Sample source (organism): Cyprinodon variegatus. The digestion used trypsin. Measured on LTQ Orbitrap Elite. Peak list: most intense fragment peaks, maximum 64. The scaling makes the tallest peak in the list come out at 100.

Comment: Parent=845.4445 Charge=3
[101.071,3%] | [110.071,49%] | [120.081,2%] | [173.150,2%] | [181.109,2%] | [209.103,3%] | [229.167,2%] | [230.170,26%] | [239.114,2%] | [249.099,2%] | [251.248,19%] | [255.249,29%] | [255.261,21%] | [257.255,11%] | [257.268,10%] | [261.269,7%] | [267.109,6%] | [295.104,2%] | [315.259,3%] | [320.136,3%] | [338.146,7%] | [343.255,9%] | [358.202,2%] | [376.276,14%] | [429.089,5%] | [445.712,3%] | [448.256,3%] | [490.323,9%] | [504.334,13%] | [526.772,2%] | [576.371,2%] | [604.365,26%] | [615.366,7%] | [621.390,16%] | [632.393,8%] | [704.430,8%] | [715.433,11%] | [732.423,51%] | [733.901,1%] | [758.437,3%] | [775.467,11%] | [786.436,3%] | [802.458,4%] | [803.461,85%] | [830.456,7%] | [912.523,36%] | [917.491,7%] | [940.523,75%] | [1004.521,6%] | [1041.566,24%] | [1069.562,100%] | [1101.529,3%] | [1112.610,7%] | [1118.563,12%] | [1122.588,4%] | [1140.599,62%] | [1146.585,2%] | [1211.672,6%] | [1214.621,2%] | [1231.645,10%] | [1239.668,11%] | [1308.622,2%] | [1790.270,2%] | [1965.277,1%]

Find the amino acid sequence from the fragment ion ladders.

Precursor m/z = 845.4445, charge = 3+, neutral mass = 2533.312 Da.

y-ion series, C-terminus onward, starting at 19.018 (water plus a proton):
y1 376.276: +357.258 = K(+229.16)
y2 504.334: +128.058 = Q
y3 632.393: +128.059 = Q
Interval from the last y ion to the full peptide (MH+): 1901.93 = a gap that this step does not resolve

b series (read from the N-terminus; start 1.007, a proton):
b1 343.255: +342.248 = L/I with the terminal +229.16
b2 490.323: +147.068 = F
b3 604.365: +114.042 = N
b4 732.423: +128.058 = Q
b5 803.461: +71.038 = A
b6 940.523: +137.062 = H
b7 1069.562: +129.039 = E
b8 1140.599: +71.037 = A
b9 1239.668: +99.069 = V

The complement of y 632.393 lies 663.27 from b 1239.668: a gap that this step does not resolve

What the steps support is [TMT6plex]-LFNQAHEAV<gap 663.27>QQK[TMT6plex]; they leave the rest open. Leu and Ile weigh the same, so both are written L.

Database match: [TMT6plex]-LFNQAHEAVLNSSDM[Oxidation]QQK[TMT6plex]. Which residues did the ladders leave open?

LNSSDM[Oxidation] accounts for the 663.27 gap (calc. 663.253).
Whole peptide: calculated 2533.300 Da, measured 2533.312.

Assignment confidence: 99%
What each peak is: 101.07 imm. Q; 110.07 imm. H; 120.08 imm. F; 181.11 int AH-CO; 209.10 int AH; 230.17 whole tag; 239.11 int HE-CO; 249.10 int HE-H2O; 267.11 int HE; 315.26 a1; 320.14 int AHE-H2O; 338.15 int AHE; 343.26 b1; 376.28 y1; 490.32 b2; 504.33 y2; 526.77 b7-NH3^2+; 576.37 a3; 604.37 b3; 615.37 y3-NH3; 632.39 y3; 704.43 a4; 715.43 y4-CH4SO; 732.42 b4; 733.90 b11^2+; 775.47 a5; 786.44 b5-NH3; 803.46 b5; 830.46 y5-CH4SO; 912.52 a6; 917.49 y6-CH4SO; 940.52 b6; 1004.52 y7-CH4SO; 1041.57 a7; 1069.56 b7; 1112.61 a8; 1118.56 y8-CH4SO; 1122.59 b8-H2O; 1140.60 b8; 1211.67 a9; 1231.65 y9-CH4SO; 1239.67 b9